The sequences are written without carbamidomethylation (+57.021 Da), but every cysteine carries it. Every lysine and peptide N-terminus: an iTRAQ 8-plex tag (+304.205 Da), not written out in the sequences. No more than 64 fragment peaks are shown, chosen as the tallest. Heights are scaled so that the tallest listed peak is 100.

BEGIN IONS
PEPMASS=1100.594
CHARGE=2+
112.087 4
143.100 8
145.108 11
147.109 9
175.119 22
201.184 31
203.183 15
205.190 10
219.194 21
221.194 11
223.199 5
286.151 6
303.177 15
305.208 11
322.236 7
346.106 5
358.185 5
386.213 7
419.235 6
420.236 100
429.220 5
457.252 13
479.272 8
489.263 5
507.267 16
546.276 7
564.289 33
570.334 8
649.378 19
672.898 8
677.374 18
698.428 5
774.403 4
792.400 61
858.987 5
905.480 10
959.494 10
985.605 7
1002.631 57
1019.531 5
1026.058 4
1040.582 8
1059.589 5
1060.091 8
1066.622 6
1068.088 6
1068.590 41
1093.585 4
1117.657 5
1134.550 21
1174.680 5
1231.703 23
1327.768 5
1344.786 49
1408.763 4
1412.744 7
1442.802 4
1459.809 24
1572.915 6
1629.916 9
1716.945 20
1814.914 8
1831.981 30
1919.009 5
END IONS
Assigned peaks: 175.119 y1+, 303.177 y2+, 1066.622 y6+, 1408.763 y10+, 420.236 b1+, 507.267 b2+, 564.289 b3+, 677.374 b4+, 792.400 b5+, 905.480 b6+, 1019.531 b8+, 1134.550 b9+, 286.151 y2-NH3+, 386.213 y3-CH4SO+, 457.252 y4-CH4SO+, 570.334 y5-CH4SO+, 1002.631 y6-CH4SO+, 1117.657 y7-CH4SO+, 1174.680 y8-CH4SO+, 1231.703 y9-CH4SO+, 1344.786 y10-CH4SO+, 1459.809 y11-CH4SO+, 1629.916 y13-CH4SO+, 1716.945 y14-CH4SO+, 489.263 b2-H2O+, 546.276 b3-H2O+, 479.272 a2+, 649.378 a4+, 1068.590 precursor-CH4SO++, 112.087 immonium R-NH3, 305.208 whole tag
Peptide: DSGIDLGGDKLAM(+15.99)QR
ID confidence: 99%
Modified residues: oxidation on M13 | Bond coverage: 10 of 14 | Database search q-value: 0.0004 | Observed mass: 2199.173 Da | Residues whose order the peaks leave open: K10-M13

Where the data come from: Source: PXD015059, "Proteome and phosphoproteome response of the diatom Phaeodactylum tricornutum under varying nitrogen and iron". The sample was taken from Phaeodactylum tricornutum. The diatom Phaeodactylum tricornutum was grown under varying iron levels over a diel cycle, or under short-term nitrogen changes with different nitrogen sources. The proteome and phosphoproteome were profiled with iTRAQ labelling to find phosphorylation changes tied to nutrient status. Sample details: material: cells. Cleaved with trypsin. For these measurements the instrument was LTQ Orbitrap Velos.